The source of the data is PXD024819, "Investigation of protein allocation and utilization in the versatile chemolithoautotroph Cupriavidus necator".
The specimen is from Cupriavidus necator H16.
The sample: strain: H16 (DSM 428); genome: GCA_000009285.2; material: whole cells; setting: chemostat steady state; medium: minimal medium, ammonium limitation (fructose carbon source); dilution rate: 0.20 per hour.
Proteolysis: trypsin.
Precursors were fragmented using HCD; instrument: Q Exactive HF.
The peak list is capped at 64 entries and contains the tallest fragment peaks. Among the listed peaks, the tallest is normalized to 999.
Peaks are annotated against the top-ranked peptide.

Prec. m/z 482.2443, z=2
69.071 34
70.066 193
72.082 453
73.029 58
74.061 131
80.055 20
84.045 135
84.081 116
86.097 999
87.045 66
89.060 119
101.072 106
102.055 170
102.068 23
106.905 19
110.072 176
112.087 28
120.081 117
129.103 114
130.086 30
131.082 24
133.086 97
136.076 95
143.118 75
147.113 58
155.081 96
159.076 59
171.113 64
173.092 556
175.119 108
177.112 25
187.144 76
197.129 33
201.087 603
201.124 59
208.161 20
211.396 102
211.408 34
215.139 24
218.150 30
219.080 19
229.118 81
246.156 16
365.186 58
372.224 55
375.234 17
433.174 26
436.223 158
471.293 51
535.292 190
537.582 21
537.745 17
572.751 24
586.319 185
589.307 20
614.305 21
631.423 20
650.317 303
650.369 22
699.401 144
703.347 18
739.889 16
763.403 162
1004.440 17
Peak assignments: 147.113 = y1 +K, 218.150 = y2 +A, 365.186 = y3 +M[Oxidation], 436.223 = y4 +A, 535.292 = y5 +V, 650.317 = y6 +D, 763.403 = y7 +I, 201.087 = b2 +AE, 129.103 = y1-H2O, 130.086 = y1-NH3, 201.124 = y2-NH3, 372.224 = y4-CH4SO, 471.293 = y5-CH4SO, 586.319 = y6-CH4SO, 699.401 = y7-CH4SO, 173.092 = a2, 143.118 = int VA-CO, 171.113 = int VA, 219.080 = int AM[Oxidation], 229.118 = int ID, 433.174 = int DVAM[Oxidation], 72.082 = Imm-V, 84.045 = Imm-E-H2O, 84.081 = Imm-K-NH3, 86.097 = Imm-L/I, 102.055 = Imm-E
Ranking:
1) AEIDVAM[Oxidation]AK | confident
Modified residues: oxidation on M7
Theoretical neutral mass: 962.4743 Da
Mass error: -0.2 ppm
Backbone bonds with an ion: 7 of 8
Protein match: 2-hydroxychromene-2-carboxylate isomerase (H16_A0173, Q0KF96)
Location: 160-168
Species: Cupriavidus necator